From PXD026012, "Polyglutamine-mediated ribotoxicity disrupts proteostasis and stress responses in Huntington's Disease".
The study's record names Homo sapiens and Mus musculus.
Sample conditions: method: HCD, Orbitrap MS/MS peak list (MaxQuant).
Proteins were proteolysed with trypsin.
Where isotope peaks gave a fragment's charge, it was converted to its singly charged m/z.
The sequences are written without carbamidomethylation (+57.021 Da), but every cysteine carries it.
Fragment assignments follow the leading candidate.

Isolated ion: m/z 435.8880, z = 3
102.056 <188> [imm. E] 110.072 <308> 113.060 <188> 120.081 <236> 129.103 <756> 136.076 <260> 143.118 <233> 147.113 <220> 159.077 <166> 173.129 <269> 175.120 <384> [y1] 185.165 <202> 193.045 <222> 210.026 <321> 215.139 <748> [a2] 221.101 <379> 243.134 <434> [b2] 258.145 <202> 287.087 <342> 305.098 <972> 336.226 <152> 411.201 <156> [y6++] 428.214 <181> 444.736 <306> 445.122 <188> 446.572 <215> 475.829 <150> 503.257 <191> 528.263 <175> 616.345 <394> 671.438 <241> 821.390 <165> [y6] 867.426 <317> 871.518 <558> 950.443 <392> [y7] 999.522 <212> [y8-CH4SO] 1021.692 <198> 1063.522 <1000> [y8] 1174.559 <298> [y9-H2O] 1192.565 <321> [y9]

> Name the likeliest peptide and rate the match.
LELEENQM(+15.99)KR
Chance of being right: 99%

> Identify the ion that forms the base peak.
You are looking at y8 at m/z 1063.522, which corresponds to the last 8 residues (LEENQMKR), charge 1+.